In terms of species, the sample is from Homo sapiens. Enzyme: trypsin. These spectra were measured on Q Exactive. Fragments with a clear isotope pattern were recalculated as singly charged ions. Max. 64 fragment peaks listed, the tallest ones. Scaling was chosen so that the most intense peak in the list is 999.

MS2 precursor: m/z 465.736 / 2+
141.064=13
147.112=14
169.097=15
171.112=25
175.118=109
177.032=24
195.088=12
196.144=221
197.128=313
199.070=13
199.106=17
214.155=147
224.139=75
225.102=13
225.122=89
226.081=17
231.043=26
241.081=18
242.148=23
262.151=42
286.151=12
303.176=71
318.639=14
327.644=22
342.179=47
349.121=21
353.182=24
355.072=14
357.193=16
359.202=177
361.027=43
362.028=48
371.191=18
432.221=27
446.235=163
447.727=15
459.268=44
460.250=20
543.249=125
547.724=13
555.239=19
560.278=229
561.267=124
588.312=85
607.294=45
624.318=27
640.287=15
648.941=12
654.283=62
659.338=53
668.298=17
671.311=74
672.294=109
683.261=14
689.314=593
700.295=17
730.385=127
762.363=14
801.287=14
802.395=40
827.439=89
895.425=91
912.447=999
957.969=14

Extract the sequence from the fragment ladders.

The precursor m/z of 465.736 at charge 2+ translates to a neutral mass of 929.457 Da.

y ladder, starting at 19.018 for water plus a proton, read from the C-terminus:
y1 175.118: +156.100 = R
y2 262.151: +87.033 = S
y3 359.202: +97.051 = P
y4 446.235: +87.033 = S
y5 560.278: +114.043 = N
y6 689.314: +129.036 = E
y7 802.395: +113.081 = L/I
Difference between MH+ and the last y ion: 128.07 = Q

We read the b series from the N-terminus, starting from a proton (1.007):
b2 242.148: +241.141 = perhaps L/I + Q (order unknown)
b3 371.191: +129.043 = E

The match is QLENSPSR (calculated mass 929.457 Da). These steps cannot tell L from I.

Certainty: almost certain, 99%
Ion assignments: y6 689.31, y5 560.28, y3 359.20, y4 446.24, a2 214.16, y5-NH3 543.25, y6-NH3 672.29, y1 175.12, b2-NH3 225.12, b2-H2O 224.14, y6-H2O 671.31, y3-NH3 342.18, y2 262.15, y7 802.40, b3-H2O 353.18, b2 242.15, b5-NH3 555.24, b3 371.19